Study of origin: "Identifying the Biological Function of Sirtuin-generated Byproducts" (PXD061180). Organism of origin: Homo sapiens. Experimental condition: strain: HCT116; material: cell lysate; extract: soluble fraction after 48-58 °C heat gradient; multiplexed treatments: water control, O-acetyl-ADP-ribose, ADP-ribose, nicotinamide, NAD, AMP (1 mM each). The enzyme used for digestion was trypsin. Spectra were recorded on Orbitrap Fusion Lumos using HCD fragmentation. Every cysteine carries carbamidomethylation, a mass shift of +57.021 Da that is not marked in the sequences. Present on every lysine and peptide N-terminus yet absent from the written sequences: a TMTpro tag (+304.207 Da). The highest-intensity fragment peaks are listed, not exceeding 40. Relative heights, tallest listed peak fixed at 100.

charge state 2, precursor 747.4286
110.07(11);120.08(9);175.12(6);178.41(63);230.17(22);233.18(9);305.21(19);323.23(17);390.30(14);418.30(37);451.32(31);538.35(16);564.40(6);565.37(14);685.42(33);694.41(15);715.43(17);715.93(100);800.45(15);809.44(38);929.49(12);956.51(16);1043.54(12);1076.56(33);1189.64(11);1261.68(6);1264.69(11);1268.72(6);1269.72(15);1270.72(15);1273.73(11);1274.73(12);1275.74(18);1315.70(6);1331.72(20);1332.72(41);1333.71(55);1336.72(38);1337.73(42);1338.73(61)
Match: LDFEFSK (low, 50%); alternatively LFDEFSK (very low, 30%); alternatively something unlisted (very low, 20%)
Fragment annotation for the leading candidate: y1 = 451.32, y2 = 538.35, y3 = 685.42, y6 = 1076.56, b1 = 418.30, b4 = 809.44, b5 = 956.51, b6 = 1043.54, a1 = 390.30, immonium F = 120.08, intact tag = 305.21